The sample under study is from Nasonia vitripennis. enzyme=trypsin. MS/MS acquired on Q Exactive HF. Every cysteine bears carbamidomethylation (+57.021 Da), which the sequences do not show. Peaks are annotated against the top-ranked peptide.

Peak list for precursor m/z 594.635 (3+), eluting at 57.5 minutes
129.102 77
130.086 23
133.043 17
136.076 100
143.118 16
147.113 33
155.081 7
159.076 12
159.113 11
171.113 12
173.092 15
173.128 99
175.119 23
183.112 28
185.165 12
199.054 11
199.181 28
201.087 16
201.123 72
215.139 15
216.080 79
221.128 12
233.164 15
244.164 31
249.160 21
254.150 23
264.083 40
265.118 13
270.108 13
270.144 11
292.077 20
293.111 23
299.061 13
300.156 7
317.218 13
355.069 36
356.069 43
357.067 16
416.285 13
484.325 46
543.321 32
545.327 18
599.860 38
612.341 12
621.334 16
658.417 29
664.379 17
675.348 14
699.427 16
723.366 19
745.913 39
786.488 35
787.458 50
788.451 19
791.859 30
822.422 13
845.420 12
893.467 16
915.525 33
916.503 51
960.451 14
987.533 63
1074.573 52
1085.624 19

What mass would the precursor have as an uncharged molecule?
By the relation M = (m/z − 1.00728) × 3, M is 1780.883 Da.

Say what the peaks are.
175.119: y1 | 484.325: y4 | 786.488: y7 | 915.525: y8 | 1085.624: y10 | 543.321: y10 2+ | 599.860: y11 2+ | 664.379: y12 2+ | 745.913: y13 2+ | 292.077: b2 | 133.043: a1 | 264.083: a2 | 300.156: int. ELG | 136.076: imm. Y

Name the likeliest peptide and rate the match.
CMYELGLESSKPVLR
Estimated probability: 0.99

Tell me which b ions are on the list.
b2.